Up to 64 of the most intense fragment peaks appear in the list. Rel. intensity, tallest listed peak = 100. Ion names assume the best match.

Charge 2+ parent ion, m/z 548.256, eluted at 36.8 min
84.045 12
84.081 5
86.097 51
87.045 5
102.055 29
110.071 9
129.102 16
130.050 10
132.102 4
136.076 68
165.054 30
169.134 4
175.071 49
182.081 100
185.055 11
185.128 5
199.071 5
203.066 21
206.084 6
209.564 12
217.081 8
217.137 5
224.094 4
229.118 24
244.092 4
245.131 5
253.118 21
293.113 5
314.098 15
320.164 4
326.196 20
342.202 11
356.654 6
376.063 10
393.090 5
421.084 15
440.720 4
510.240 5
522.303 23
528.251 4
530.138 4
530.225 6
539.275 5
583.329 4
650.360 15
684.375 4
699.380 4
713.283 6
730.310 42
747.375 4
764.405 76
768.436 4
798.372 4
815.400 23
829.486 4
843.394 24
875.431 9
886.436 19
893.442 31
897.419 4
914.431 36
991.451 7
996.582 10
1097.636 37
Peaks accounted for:
ion	m/z
y1	182.081
y2	253.118
y4	522.303
y5	650.360
y6	764.405
y7	893.442
b2	203.066
b6	730.310
b7	843.394
b8	914.431
y6-NH3	747.375
y7-H2O	875.431
b2-H2O	185.055
b3-H2O	314.098
b6-NH3	713.283
b6-H2O²⁺	356.654
a2	175.071
a7	815.400
a8	886.436
internal LA	185.128
internal SE-H2O	199.071
internal SE	217.081
internal EN	244.092
internal ENQR	528.251
immonium E-H2O	84.045
immonium L/I	86.097
immonium E	102.055
immonium Y	136.076
Ranked matches:
  DSENQRLAY	0.99
Mods: none | Chemical formula: C45H70N14O18 | Monoisotopic mass: 1094.4993 Da | Matched intensity: 70% | Backbone bonds with an ion: 7 of 8 | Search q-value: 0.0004 | From protein: Transcription factor E2F3 (E2F3, O00716) | Position in protein: 290-298 | Precursor neutral mass: 1094.497 Da

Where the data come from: The sample was prepared from Homo sapiens. Sample conditions: material: lung tumor tissue; clinical group: non-small cell lung carcinoma; extract: MHC class I immunoprecipitation (W6/32), eluted peptides. The peptides were analyzed without enzymatic digestion. Acquisition instrument: orbitrap.